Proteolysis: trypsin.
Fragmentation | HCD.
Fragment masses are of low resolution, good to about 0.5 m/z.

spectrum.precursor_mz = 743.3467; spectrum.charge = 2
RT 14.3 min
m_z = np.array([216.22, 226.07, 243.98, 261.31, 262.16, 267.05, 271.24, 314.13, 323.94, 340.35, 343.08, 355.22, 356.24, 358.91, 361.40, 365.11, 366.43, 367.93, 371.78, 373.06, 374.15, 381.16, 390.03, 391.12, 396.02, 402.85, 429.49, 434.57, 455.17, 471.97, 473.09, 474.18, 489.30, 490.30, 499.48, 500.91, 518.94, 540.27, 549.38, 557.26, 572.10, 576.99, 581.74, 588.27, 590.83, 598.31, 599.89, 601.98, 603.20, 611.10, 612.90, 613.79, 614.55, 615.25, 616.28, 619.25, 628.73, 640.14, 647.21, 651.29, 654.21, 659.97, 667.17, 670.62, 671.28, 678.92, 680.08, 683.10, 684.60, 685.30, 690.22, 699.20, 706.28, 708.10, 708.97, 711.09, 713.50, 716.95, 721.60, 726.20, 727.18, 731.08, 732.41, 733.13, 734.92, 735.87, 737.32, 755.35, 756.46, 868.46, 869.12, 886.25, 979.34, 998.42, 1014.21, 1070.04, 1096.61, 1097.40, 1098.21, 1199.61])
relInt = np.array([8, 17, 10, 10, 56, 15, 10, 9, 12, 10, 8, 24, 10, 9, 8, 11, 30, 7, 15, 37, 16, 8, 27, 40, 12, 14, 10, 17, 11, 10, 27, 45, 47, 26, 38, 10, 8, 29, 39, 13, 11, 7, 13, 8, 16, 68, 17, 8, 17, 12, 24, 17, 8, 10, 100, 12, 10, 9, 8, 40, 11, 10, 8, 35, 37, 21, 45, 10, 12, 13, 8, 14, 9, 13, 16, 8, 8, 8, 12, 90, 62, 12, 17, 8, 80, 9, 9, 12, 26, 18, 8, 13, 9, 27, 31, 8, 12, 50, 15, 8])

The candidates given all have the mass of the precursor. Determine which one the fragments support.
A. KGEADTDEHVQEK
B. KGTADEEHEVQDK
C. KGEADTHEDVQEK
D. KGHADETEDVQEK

Answer: B
The b and y ion matches total 7 for A, 17 for B, 7 for C and 6 for D.

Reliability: confident, 98%
Peak identities: 262.16 is y2, 390.03 is y3, 455.17 is b5-H2O, 473.09 is b5, 489.30 is y4, 601.98 is b6, 731.08 is b7, 737.32 is y6-H2O, 755.35 is y6, 868.46 is b8, 979.34 is b9-H2O, 1096.61 is b10, 1199.61 is y10